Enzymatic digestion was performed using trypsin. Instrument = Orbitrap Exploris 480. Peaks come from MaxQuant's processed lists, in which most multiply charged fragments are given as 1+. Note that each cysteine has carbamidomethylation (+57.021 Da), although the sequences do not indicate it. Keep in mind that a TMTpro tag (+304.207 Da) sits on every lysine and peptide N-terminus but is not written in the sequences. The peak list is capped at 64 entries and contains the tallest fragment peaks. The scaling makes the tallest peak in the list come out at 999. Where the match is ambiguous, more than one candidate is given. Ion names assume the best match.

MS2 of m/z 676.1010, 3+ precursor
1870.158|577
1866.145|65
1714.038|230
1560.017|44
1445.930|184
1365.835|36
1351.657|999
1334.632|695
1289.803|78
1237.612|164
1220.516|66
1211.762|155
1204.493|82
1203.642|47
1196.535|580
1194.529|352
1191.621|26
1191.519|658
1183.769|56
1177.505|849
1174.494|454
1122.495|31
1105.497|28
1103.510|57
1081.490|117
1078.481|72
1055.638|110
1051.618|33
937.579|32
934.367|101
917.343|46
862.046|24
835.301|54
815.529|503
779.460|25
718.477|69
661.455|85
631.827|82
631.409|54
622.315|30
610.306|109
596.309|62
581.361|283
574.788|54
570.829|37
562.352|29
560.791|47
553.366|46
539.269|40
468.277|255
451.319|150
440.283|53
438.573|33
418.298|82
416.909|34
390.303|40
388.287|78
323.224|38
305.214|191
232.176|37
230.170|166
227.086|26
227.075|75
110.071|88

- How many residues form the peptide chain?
  A total of 10 residues.

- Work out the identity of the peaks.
    451.319 y(1)+
  661.455 y(3)+
  718.477 y(4)+
  815.529 y(5)+
  1445.930 y(8)+
  468.277 b(1)+
  581.361 b(2)+
  779.460 b(4)+
  1211.762 b(5)+
  1365.835 b(7)+
  440.283 a(1)+
  553.366 a(2)+
  1183.769 a(5)+
  305.214 whole tag

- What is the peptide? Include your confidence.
  YLPTKPGPIK
Confidence: near certain
Runners-up: none

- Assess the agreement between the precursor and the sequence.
  Against the calculated m/z of 676.1009, the error is +0.2 ppm.

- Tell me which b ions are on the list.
  b1, b2, b4, b5 and b7.